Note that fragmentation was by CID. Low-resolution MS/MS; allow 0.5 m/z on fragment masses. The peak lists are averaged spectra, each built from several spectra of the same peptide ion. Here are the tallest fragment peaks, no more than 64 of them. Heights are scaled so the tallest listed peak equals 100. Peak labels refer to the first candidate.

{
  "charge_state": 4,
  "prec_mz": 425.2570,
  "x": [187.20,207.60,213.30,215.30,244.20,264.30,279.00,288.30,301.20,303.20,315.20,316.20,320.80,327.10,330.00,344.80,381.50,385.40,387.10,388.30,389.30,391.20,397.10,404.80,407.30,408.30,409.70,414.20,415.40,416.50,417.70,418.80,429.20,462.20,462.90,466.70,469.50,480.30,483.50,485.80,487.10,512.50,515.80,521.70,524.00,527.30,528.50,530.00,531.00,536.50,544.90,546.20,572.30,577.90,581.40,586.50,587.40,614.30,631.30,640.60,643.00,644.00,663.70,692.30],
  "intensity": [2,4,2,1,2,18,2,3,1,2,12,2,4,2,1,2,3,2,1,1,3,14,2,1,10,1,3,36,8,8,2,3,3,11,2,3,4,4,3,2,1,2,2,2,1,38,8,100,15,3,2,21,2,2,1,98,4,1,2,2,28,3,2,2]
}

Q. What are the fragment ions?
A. 264.30: b4(2+), 391.20: y10(3+), 414.20: b3, 415.40: b3 isotope, 527.30: b4, 530.00: y9(2+), 586.50: y10(2+), 643.00: y11(2+)

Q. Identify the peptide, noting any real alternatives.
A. NLWILLSQRNSLLK (secure)

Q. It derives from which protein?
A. E3 ubiquitin-protein ligase ubr1 (ubr1, O60152), residues 1643 to 1656.

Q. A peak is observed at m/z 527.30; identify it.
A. For m/z 527.30, the assignment is b4: the first 4 residues (NLWI), charge 1+.

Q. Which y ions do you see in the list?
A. y9, y10 and y11.